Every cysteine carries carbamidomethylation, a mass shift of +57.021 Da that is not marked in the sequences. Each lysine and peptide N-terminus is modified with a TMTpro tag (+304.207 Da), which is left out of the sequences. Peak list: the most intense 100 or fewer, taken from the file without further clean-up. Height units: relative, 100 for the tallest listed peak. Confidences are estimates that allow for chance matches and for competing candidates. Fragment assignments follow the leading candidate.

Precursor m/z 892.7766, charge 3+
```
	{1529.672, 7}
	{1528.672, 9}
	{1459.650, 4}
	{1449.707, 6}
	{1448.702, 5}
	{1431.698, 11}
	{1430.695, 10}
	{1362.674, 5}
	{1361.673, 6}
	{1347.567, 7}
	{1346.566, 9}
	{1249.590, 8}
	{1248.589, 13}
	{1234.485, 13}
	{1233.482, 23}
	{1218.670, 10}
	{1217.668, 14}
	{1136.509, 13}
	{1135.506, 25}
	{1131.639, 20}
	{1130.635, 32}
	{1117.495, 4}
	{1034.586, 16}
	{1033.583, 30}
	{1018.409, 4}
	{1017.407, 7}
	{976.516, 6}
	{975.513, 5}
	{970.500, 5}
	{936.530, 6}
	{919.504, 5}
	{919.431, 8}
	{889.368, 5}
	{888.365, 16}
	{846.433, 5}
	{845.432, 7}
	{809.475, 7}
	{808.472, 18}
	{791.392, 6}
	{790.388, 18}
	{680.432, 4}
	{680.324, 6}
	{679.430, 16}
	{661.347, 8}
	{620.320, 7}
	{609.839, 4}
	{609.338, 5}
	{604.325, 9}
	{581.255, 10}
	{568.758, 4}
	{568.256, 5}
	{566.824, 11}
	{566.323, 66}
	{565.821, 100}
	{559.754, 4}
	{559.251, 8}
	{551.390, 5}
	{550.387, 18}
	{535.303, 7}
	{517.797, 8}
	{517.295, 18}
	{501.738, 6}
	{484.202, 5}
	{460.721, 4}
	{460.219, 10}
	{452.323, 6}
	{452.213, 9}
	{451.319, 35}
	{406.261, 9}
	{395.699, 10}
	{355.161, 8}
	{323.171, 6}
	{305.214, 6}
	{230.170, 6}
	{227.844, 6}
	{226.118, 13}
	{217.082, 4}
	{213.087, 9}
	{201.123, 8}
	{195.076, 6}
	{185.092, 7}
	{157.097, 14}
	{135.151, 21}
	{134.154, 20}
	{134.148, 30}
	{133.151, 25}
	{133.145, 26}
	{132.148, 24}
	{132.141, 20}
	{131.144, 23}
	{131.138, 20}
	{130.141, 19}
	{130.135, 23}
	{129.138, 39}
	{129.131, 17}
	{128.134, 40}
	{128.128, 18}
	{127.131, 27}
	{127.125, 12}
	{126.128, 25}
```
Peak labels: reporter = 126.128; reporter = 127.125; reporter = 127.131; reporter = 128.128; reporter = 128.134; reporter = 129.131; reporter = 129.138; reporter = 130.135; reporter = 130.141; reporter = 131.138; reporter = 131.144; reporter = 132.141; reporter = 132.148; reporter = 133.145; reporter = 133.151; reporter = 134.148; reporter = 134.154; reporter = 135.151; int SP-CO = 157.097; int SP = 185.092; int IS = 201.123; int TD = 217.082; int PQ = 226.118; cleaved tag = 305.214; int PPQ = 323.171; int PQE = 355.161; b1 = 406.261; y1 = 451.319; int PPQE = 452.213; y1+i = 452.323; int PQEE = 484.202; y6(2+) = 517.295; y6(2+)+i = 517.797; b2 = 535.303; y2 = 550.387; y2+i = 551.390; y7(2+) = 565.821; y7(2+)+i = 566.323; y7(2+)+2i = 566.824; int PPQEE = 581.255; b3-H3PO4 = 604.325; y8(2+) = 609.338; y8(2+)+i = 609.839; b4-H3PO4 = 661.347; y3 = 679.430; int PPQEEV = 680.324; y3+i = 680.432; b5-H3PO4 = 790.388; b5-H3PO4+i = 791.392; y4 = 808.472; y4+i = 809.475; b5 = 888.365; b5+i = 889.368; b6-H3PO4 = 919.431; y5-NH3 = 919.504; y5 = 936.530; b6 = 1017.407; b6+i = 1018.409; y6 = 1033.583; y6+i = 1034.586; y7 = 1130.635; y7+i = 1131.639; b8-H3PO4 = 1135.506; b8-H3PO4+i = 1136.509; y8 = 1217.668; y8+i = 1218.670; b8 = 1233.482; b8+i = 1234.485; b9-H3PO4 = 1248.589; b9-H3PO4+i = 1249.590; b9 = 1346.566; b9+i = 1347.567; b10-H3PO4 = 1361.673; b10-H3PO4+i = 1362.674; b11-H3PO4 = 1448.702; b11-H3PO4+i = 1449.707; b10 = 1459.650; b11-H2O = 1528.672; b11-H2O+i = 1529.672
Top candidate: TES(+79.97)GEETDLISPPQEEVK (99%)
Formula: C99[13C]14H185N22[15N]4O45P | Calculated monoisotopic mass: 2675.3076 Da | Error: +0.1 ppm | Intensity explained: 90% | Bonds covered: 14 of 17 | Protein: Trans-Golgi network integral membrane protein 2 (TGOLN2, O43493) | Protein's organism: Homo sapiens | Residues the ladder does not order: S3-E5, T7-D8

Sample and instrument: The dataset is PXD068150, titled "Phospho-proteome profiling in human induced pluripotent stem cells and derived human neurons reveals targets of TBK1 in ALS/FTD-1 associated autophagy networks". Sample organism: Homo sapiens. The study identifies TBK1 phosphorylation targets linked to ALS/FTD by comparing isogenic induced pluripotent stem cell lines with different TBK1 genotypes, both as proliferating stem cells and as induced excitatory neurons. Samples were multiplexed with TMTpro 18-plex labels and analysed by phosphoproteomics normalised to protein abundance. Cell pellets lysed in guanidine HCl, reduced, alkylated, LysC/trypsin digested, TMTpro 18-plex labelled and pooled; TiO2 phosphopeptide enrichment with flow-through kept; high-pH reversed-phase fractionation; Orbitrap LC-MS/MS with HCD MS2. Recorded for this sample: method: TMTpro 18-plex, Orbitrap HCD MS2. Proteins were proteolysed with trypsin. How were the ions fragmented? By HCD.